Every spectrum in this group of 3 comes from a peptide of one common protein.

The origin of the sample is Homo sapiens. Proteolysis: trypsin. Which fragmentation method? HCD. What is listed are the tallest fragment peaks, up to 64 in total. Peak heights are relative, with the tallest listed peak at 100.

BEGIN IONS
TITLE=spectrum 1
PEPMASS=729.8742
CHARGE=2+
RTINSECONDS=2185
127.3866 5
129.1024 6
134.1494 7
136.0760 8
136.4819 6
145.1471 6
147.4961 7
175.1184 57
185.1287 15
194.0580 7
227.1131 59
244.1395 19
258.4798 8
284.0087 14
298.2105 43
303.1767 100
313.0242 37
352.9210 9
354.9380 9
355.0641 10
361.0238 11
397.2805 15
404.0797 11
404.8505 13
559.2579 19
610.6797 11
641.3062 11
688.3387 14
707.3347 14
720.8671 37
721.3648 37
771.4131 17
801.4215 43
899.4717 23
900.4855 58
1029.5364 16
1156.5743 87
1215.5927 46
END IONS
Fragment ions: 175.1184 y1 +R; 303.1767 y2 +Q; 688.3387 y5 +QQE; 801.4215 y6 +L; 900.4855 y7 +V; 1029.5364 y8 +E; 1215.5927 y9 +W; 244.1395 b2 +SR; 559.2579 b4 +WE; 771.4131 b6 +VL; 899.4717 b7 +Q; 1156.5743 b9 +QE; 227.1131 b2-NH3; 641.3062 b5-NH3; 720.8671 prec-H2O++; 721.3648 prec-NH3++
Leading candidate: SRWEVLQQEQR 99%

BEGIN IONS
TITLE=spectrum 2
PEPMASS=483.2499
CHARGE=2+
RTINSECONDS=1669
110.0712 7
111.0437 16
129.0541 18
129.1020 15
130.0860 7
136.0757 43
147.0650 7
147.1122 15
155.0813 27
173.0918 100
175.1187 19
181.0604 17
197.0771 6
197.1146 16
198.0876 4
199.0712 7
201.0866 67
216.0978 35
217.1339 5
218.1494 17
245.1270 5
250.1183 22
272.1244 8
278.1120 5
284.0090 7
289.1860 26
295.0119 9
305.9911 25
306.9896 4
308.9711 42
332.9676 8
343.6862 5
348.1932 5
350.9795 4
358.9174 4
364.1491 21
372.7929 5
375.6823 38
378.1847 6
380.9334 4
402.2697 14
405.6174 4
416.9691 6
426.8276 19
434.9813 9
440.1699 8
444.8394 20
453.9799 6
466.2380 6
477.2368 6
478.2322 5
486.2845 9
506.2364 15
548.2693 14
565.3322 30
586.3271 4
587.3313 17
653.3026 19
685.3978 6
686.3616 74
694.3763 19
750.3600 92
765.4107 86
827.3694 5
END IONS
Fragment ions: 147.1122 y1 +K; 218.1494 y2 +A; 289.1860 y3 +A; 402.2697 y4 +I; 565.3322 y5 +Y; 694.3763 y6 +E; 765.4107 y7 +A; 201.0866 b2 +AE; 272.1244 b3 +A; 129.1020 y1-H2O; 130.0860 y1-NH3; 173.0918 a2; 348.1932 internal YIA; 364.1491 internal AEY; 136.0757 immonium Y
Leading candidate: AEAEYIAAK 99%

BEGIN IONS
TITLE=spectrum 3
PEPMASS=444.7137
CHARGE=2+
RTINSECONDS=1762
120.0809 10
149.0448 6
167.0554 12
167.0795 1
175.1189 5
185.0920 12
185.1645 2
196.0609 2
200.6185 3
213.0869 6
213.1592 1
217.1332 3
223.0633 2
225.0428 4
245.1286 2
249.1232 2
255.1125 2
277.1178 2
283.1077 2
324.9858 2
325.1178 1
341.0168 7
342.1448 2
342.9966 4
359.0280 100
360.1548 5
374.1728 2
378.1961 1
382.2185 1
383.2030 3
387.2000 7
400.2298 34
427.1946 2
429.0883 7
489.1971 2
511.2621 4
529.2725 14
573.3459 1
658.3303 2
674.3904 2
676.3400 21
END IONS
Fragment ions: 175.1189 y1 +R; 400.2298 y3 +PQ; 529.2725 y4 +E; 676.3400 y5 +F; 387.2000 y6++ +P; 213.0869 b2 +DP; 360.1548 b3 +F; 489.1971 b4 +E; 382.2185 y3-H2O; 383.2030 y3-NH3; 511.2621 y4-H2O; 658.3303 y5-H2O; 378.1961 y6-H2O++; 342.1448 b3-H2O; 185.0920 a2; 217.1332 internal PF-CO; 245.1286 internal PF; 249.1232 internal FE-CO; 277.1178 internal FE; 374.1728 internal PFE; 120.0809 immonium F
Leading candidate: DPFEPQR 99%

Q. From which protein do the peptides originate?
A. RAB6-interacting golgin (GORAB, Q5T7V8).

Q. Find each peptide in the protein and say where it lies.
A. DPFEPQR (21-27), SRWEVLQQEQR (144-154), AEAEYIAAK (227-235).

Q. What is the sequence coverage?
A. In residues: 27 of 369, or 7%.